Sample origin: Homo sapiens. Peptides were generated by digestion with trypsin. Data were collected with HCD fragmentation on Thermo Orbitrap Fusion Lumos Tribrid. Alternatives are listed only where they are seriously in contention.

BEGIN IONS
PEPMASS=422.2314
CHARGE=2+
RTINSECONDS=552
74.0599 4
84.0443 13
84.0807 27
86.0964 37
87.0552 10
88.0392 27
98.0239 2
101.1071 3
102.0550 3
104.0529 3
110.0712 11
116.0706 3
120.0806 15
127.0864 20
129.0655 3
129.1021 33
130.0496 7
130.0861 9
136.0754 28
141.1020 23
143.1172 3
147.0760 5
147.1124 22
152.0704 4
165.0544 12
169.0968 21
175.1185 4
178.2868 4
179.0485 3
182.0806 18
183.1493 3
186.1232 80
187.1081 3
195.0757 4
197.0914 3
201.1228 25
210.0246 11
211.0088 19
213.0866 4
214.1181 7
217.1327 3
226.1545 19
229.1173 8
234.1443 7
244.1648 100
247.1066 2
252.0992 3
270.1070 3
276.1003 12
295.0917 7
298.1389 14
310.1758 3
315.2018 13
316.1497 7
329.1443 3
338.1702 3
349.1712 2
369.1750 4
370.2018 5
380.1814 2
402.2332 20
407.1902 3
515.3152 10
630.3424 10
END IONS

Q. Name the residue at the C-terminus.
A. K (lysine).

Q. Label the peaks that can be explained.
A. 147.1124 [y1+ +K], 244.1648 [y2+ +P], 315.2018 [y3+ +A], 402.2332 [y4+ +S], 515.3152 [y5+ +I], 630.3424 [y6+ +D], 214.1181 [b2+ +NV], 329.1443 [b3+ +D], 129.1021 [y1-H2O+], 130.0861 [y1-NH3+], 226.1545 [y2-H2O+], 197.0914 [b2-NH3+], 87.0552 [a1+], 186.1232 [a2+], 141.1020 [internal-AP-CO], 169.0968 [internal-AP], 201.1228 [internal-IS], 229.1173 [internal-DI], 298.1389 [internal-DIS-H2O], 316.1497 [internal-DIS], 84.0807 [imm(K-NH3)], 86.0964 [imm(L/I)], 88.0392 [imm(D)], 101.1071 [imm(K)]

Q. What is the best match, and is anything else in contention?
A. NVDISAPK
ID confidence: 0.99
Close rivals: none close